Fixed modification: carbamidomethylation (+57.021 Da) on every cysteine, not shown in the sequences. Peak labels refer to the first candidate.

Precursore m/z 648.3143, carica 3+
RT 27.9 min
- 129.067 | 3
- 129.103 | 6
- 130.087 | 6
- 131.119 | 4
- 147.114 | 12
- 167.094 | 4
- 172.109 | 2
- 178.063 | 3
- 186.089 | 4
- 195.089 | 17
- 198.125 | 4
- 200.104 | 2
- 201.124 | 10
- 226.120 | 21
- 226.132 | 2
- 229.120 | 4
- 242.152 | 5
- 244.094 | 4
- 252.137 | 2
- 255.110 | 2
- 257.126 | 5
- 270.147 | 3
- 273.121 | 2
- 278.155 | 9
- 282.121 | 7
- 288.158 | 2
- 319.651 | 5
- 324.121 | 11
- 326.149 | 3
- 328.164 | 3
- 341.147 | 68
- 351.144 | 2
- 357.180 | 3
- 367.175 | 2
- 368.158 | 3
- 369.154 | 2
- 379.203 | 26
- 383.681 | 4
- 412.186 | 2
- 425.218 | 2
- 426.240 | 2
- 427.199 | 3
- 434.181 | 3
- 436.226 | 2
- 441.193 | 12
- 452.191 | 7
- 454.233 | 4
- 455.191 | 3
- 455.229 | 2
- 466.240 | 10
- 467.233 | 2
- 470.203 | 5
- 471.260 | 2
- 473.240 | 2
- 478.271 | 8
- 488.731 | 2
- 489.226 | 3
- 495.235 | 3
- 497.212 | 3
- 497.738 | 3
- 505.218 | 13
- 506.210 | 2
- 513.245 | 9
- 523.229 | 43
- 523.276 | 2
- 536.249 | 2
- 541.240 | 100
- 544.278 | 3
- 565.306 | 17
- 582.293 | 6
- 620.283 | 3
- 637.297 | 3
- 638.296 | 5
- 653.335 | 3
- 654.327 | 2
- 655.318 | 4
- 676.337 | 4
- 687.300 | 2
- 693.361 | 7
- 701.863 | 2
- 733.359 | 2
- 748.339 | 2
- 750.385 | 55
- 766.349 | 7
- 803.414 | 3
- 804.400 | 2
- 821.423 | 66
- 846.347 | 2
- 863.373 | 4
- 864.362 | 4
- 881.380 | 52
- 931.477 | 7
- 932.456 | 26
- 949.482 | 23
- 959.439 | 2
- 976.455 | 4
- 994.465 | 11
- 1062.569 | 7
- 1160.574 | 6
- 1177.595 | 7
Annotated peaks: 129.07 int AG; 129.10 y1-H2O; 130.09 y1-NH3; 147.11 y1; 167.09 a2; 172.11 int QA-CO; 186.09 int GQ; 195.09 b2; 198.13 int PQ-CO; 200.10 int QA; 201.12 int VT; 226.12 int PQ; 229.12 int DL; 242.15 int LQ; 244.09 int QD; 252.14 int TAP-H2O; 255.11 int GQS-H2O; 257.13 int QAG; 270.15 int TAP; 273.12 int GQS; 278.16 y2; 282.12 b3; 288.16 int SVT; 319.65 b7²⁺; 341.15 int PQD; 351.14 b4-H2O; 357.18 int QDL; 369.15 b4; 379.20 y3; 383.68 b8²⁺; 412.19 int APQD; 441.19 b9²⁺; 452.19 b5-H2O; 454.23 int PQDL; 466.24 y9-H2O²⁺; 470.20 b5; 478.27 y4; 488.73 b10-H2O²⁺; 489.23 b10-NH3²⁺; 497.74 b10²⁺; 513.25 a6; 523.23 b6-H2O; 523.28 y10-NH3²⁺; 541.24 b6; 565.31 y5; 582.29 int PQDLQ; 620.28 b7-H2O; 638.30 b7; 653.34 y12²⁺; 676.34 y6-NH3; 693.36 y6; 701.86 y13²⁺; 733.36 y7-NH3; 748.34 b8-H2O; 750.39 y7; 766.35 b8; 803.41 y8-H2O; 804.40 y8-NH3; 821.42 y8; 863.37 b9-H2O; 881.38 b9; 931.48 y9-H2O; 932.46 y9-NH3; 949.48 y9; 976.46 b10-H2O; 994.47 b10; 1062.57 y10; 1160.57 y11-NH3; 1177.60 y11
Candidates, best first: {"GHSSTAPQDLQAGQSVTMK": "near certain"}
Chemical formula: C79H131N25O30S
Theoretical neutral mass: 1941.9214 Da
Share of listed intensity explained: 89%
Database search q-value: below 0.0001
From protein: HECT-type E3 ubiquitin transferase (LOC113492745, A0A7E5VD20)
Organism: Trichoplusia ni

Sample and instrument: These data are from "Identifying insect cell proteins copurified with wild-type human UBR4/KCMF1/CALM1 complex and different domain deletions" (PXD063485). The specimen is from Trichoplusia ni. The sample: strain: High Five cells; material: purified recombinant human UBR4/KCMF1/CALM1 complex with copurified insect proteins; extract: HisTrap affinity and size-exclusion purification. Peptides were generated by digestion with trypsin. Instrument used: Orbitrap Exploris 480. Fragmentation used: HCD.